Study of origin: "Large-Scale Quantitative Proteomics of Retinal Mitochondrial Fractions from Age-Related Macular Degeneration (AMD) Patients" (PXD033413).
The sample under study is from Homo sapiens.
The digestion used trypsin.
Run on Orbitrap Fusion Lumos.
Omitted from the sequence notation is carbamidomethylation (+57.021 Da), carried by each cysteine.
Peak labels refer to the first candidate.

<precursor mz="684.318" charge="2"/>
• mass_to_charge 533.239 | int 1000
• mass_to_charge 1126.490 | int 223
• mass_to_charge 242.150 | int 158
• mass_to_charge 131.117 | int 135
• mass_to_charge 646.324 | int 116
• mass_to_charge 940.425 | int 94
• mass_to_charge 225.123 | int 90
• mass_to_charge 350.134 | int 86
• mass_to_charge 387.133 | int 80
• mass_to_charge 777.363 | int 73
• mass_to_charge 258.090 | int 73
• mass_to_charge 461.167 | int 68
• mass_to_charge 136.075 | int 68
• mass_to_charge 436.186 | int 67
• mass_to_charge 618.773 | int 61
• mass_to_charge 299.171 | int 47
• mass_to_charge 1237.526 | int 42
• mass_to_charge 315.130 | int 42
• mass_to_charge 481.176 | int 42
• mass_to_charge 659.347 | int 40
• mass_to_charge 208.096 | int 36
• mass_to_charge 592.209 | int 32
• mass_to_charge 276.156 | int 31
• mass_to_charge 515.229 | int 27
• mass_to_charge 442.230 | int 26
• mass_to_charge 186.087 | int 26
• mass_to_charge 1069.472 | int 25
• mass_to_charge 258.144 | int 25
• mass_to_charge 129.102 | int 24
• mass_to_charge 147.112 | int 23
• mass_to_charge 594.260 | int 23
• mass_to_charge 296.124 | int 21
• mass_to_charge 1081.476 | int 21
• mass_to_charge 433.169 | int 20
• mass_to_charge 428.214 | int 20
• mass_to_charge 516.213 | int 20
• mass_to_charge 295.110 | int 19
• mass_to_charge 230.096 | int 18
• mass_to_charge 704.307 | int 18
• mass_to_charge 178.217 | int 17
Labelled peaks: y1-H2O at 129.102, Y immonium at 136.075, y1 at 147.112, int QG at 186.087, b2-NH3 at 225.123, int PC-CO at 230.096, b2 at 242.150, int PC at 258.090, y2-H2O at 258.144, y2 at 276.156, int YM at 295.110, b3 at 299.171, int QGE at 315.130, int GEY at 350.134, int PCE at 387.133, b4 at 428.214, y3 at 436.186, int GEYM at 481.176, y4-H2O at 515.229, y4-NH3 at 516.213, y4 at 533.239, y10-H2O(2+) at 618.773, y5 at 646.324, b6-H2O at 704.307, y6 at 777.363, y7 at 940.425, y8 at 1069.472, y9 at 1126.490, y10-NH3 at 1237.526
Sequence: IQGEYMIPCEK
Probability: 0.99
PTMs: only the fixed ones | Monoisotopic mass: 1366.6261 Da | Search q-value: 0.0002 | Peptide ends: one end was not made by the enzyme | Residues the ladder does not order: I1-Q2